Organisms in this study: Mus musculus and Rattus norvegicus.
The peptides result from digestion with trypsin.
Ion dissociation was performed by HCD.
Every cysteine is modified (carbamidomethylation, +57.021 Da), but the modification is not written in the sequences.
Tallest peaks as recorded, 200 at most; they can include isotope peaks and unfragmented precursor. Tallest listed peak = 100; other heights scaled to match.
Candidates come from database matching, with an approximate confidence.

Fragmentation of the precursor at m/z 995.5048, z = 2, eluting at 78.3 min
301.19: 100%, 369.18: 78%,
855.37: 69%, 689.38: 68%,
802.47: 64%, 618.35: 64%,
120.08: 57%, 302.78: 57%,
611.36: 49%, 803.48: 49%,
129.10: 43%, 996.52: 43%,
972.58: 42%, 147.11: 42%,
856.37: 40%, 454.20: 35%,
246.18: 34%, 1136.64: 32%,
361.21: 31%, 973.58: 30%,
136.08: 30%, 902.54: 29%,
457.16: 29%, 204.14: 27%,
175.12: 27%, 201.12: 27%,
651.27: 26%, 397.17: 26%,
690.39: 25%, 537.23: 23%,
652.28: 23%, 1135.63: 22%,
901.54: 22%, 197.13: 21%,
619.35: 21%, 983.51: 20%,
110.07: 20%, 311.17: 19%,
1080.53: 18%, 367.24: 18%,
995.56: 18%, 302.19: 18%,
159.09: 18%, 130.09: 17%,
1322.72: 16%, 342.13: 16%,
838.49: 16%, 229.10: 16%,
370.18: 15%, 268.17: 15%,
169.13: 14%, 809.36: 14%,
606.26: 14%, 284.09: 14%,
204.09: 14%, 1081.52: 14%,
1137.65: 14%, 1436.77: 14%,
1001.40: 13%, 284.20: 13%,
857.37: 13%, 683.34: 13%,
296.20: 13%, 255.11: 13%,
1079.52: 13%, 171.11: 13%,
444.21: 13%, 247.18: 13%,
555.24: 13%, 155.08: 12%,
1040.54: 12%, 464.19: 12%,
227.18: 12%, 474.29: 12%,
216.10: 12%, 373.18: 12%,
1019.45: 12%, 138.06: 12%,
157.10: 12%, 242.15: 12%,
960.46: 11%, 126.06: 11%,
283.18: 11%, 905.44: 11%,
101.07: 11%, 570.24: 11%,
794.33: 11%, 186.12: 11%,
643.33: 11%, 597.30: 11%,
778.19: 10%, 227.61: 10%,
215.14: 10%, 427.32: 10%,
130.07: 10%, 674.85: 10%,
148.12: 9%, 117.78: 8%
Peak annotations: a4 (369.18); b8 (855.37); y7 (689.38); y8 (802.47); y6 (618.35); y1-18 (129.10); y10 (972.58); y1 (147.11); b8 isotope (856.37); b5 (454.20); y2 (246.18); y3 (361.21); y10 isotope (973.58); imm Y (136.08); b7-18 (651.27); b4 (397.17); y7 isotope (690.39); b6-18 (537.23); y11 (1135.63); y9 (901.54); y6 isotope (619.35); imm W (159.09); y1-17 (130.09); a4 isotope (370.18); b3 (284.09); b9-17 (1001.40); int AVL (284.20); b8 2nd isotope (857.37); y2 isotope (247.18); b6 (555.24); int NWY (464.19); y4 (474.29); int AGS (216.10); imm Q (101.07); y1 isotope (148.12)
Peptide call: [Gln->pyro-Glu]-QGDIGTNWYAVLAGSLDVK (99%)
Mods: cyclisation to pyroglutamate on the N-terminus | Elemental formula: C90H136N22O29 | Calculated monoisotopic mass: 1988.9844 Da | Matched intensity: 46% | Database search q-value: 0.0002 | Stretches of unproven order: Q1-D3, N7-W8, G14-S15